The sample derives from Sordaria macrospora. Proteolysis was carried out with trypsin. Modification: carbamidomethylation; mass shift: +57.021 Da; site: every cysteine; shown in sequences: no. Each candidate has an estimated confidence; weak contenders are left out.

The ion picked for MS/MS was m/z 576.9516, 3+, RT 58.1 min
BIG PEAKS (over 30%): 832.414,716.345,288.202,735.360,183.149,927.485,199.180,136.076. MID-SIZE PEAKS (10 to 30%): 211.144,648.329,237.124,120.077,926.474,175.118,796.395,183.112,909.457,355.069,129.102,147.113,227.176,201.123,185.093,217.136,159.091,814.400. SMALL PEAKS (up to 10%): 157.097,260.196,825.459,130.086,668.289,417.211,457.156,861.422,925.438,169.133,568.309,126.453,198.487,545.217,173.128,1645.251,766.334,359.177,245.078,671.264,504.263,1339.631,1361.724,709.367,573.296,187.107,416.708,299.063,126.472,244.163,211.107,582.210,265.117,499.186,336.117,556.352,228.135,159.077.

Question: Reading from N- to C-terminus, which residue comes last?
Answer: Residue: arginine (R).

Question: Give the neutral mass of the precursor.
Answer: The neutral mass is 1727.833 Da, from (m/z − 1.00728) × 3.

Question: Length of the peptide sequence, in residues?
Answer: It has 16 residues.

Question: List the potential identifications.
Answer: TYYGDALLPSGTSDIR (prob. 99%)

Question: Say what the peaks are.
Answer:
ion	m/z
immonium Y	136.076
int(PS-CO)	157.097
int(GT)	159.077
y1	175.118
int(LP-CO)	183.149
int(PS)	185.093
int(LL-CO)	199.180
int(LP)	211.144
int(LL)	227.176
a2	237.124
b2	265.117
y2	288.202
int(YGD)	336.117
y7-H2O(2+)	359.177
y8(2+)	416.708
int(PSGTSD)	545.217
y5-H2O	573.296
y6	648.329
b6	671.264
y7	735.360
b7-H2O	766.334
y15(2+)	814.400
y8	832.414
y9-H2O	927.485

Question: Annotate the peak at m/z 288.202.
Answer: mz=288.202; ion=y2; description=the last 2 residues (IR), charge 1+